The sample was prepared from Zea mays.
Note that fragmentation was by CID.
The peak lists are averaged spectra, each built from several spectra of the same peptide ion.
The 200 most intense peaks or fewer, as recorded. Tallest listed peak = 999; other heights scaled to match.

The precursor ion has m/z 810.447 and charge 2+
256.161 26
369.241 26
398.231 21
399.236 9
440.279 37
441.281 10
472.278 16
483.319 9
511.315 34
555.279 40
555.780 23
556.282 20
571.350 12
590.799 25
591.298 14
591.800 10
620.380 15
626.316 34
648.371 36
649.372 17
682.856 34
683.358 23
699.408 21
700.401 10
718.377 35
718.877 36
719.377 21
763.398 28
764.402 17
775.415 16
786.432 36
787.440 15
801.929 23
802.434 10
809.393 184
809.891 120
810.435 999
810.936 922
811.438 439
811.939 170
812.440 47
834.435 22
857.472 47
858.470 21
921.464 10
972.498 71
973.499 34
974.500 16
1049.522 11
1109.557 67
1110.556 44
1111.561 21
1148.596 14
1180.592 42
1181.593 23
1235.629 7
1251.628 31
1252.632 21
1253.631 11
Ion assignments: y4 (472.28); y5 (571.35); y7 (699.41); y8 (786.43); y9 (857.47); y10 (972.50); y11 (1109.56); y11(2+) (555.28); y12 (1180.59); y12(2+) (590.80); y13 (1251.63); y13(2+) (626.32); y14(2+) (682.86); y15(2+) (718.38); b3 (256.16); b4 (369.24); b5 (440.28); b6 (511.32); b7 (648.37); b8 (763.40); b9 (834.44); b10 (921.46); b12 (1049.52); b13 (1148.60); b14 (1235.63); a6 (483.32); a7 (620.38); prec-NH3(2+) (801.93); prec(2+) (810.44); b5 iso1 (441.28); y11(2+) iso1 (555.78); y11(2+) iso2 (556.28); y12(2+) iso1 (591.30); y12(2+) iso2 (591.80); b7 iso1 (649.37); y14(2+) iso1 (683.36); y7 iso1 (700.40); y15(2+) iso1 (718.88); y15(2+) iso2 (719.38); b8 iso1 (764.40); y8 iso1 (787.44); prec-NH3(2+) iso1 (802.43); prec(2+) iso1 (810.94); prec(2+) iso2 (811.44); prec(2+) iso3 (811.94); y9 iso1 (858.47); y10 iso1 (973.50); y10 iso2 (974.50); y11 iso1 (1110.56); y11 iso2 (1111.56); y12 iso1 (1181.59); y13 iso1 (1252.63); y13 iso2 (1253.63)
Best match: ALALAAHDASGAVSPIR
Match probability: 0.99
Other candidates: n/a
Modifications: none | Monoisotopic mass: 1618.8791 Da | Backbone bonds with an ion: 12 of 16 | Order taken from the database: A1-L2, G11-A12, P15-R17